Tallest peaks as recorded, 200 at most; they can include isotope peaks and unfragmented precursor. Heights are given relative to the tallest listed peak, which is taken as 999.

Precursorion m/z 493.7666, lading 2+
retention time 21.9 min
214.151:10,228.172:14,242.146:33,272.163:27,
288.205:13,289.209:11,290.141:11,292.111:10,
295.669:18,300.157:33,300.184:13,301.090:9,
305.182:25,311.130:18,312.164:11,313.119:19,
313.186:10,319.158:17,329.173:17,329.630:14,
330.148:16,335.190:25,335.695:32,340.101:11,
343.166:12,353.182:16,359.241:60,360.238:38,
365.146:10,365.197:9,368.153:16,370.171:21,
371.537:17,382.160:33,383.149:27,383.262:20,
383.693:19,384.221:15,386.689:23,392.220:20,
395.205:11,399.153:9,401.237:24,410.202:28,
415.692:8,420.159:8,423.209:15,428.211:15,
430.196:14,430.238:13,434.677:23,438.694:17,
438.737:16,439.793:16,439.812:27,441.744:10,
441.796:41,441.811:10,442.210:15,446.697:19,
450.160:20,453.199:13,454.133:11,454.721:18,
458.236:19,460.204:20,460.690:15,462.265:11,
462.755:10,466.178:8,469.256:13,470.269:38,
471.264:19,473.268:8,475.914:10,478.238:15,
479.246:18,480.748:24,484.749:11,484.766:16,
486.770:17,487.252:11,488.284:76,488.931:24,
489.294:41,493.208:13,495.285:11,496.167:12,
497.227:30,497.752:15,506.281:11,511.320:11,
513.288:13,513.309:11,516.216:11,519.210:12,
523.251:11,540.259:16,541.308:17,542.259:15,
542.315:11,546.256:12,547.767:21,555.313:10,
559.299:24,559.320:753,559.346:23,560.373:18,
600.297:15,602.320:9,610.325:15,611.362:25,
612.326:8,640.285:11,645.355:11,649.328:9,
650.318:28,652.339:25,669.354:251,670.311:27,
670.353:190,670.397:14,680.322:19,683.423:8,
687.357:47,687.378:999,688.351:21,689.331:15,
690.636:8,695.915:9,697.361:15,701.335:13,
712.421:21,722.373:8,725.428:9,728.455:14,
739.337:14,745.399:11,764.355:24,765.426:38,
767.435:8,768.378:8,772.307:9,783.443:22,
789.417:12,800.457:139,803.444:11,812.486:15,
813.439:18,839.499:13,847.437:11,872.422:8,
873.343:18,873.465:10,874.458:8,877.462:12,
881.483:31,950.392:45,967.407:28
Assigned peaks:
ion	m/z
y6+	687.378
y5+	559.320
y7+	800.457
y4+	488.284
y3+	359.241
y4-H2O+	470.269
b3+	300.157
b4-H2O+	410.202
a3+	272.163
y6-H2O++	335.190
y7-NH3+	783.443
y7-NH3++	392.220
y4-NH3+	471.264
y5-H2O+	541.308
p-H2O++	484.766
b4+	428.211
y2+	288.205
y5-H2O+ M+1	542.315
int AIQ	313.186
Sequences that fit:
  DAIQAEAIR [99%]
PTMs: none | Precursor error: -0.6 ppm | Intensity explained: 46% | Backbone bonds with an ion: 6 of 8

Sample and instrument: Organism of origin: Caulobacter vibrioides NA1000. The digesting enzyme was trypsin. The instrument was timsTOF Pro.